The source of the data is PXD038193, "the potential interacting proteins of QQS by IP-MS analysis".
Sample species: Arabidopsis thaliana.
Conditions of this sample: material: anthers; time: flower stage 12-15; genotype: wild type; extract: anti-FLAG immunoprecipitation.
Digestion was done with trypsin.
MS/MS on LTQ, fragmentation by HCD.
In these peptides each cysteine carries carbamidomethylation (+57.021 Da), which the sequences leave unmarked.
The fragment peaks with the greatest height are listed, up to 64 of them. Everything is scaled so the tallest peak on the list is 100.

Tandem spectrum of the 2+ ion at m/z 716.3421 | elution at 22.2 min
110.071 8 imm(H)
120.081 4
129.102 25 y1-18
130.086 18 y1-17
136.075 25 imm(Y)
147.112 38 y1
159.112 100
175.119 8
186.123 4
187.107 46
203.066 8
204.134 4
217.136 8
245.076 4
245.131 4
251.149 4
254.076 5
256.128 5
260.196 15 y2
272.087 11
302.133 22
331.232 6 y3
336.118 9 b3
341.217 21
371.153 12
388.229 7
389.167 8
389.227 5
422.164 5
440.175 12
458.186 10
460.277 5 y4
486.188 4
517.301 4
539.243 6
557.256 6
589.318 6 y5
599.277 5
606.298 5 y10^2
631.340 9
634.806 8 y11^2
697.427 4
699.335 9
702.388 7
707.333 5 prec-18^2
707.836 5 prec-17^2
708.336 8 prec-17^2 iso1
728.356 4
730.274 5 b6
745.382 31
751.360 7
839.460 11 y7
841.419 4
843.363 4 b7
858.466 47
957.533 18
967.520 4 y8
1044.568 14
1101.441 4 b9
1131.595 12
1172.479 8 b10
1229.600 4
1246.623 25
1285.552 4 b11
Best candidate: YGDEQHLEEALK 0.99
Elemental formula: C62H94N16O23
Calculated monoisotopic mass: 1430.6678 Da
Bond coverage: 11 of 11
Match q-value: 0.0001
Residues whose order the peaks leave open: none
Another precursor seems to contribute: SVDSSVINNQELK/2 at m/z 716.87, with b2 187.107, b3 302.133, b4 389.167, y5 631.340, y6 745.382, y7 858.466, y8 957.533, y9 1044.568, y10 1131.595, y11 1246.623